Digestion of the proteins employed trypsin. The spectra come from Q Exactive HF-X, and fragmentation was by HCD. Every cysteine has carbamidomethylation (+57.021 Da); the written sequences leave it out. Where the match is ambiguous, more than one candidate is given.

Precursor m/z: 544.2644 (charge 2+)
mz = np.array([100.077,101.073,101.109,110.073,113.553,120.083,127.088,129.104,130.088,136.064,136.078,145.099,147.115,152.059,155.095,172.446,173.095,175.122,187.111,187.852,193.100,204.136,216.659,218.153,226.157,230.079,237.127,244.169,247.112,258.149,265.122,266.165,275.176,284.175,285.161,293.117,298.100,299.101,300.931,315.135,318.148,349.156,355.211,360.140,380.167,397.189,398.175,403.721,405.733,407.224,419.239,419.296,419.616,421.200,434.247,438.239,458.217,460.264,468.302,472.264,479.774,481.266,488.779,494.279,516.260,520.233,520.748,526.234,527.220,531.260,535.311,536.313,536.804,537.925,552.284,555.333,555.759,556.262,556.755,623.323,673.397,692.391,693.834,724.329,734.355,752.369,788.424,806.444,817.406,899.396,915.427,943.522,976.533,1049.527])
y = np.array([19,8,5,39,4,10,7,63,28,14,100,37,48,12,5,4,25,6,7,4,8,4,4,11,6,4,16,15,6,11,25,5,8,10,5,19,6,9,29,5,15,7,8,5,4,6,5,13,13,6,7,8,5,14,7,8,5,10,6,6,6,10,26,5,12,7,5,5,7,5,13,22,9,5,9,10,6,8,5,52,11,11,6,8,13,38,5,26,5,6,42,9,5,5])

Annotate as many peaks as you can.
101.073 imm(Q); 101.109 imm(K); 129.104 y(1)-H2O; 130.088 y(1)-NH3; 136.078 imm(Y); 145.099 a(2); 147.115 y(1); 173.095 b(2); 258.149 y(2)-NH3; 275.176 y(2); 315.135 int. EAN; 318.148 b(3)-H2O; 349.156 int. ANY; 438.239 y(3); 458.217 y(7)++; 552.284 y(4); 623.323 y(5); 734.355 y(6)-H2O; 752.369 y(6); 915.427 y(7)

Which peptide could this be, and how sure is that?
ATYEANYQK (high, 99%)

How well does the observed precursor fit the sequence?
The computed m/z is 544.2564; the error is therefore +14.8 ppm.

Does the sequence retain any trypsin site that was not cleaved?
Zero missed sites.

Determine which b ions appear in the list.
b2.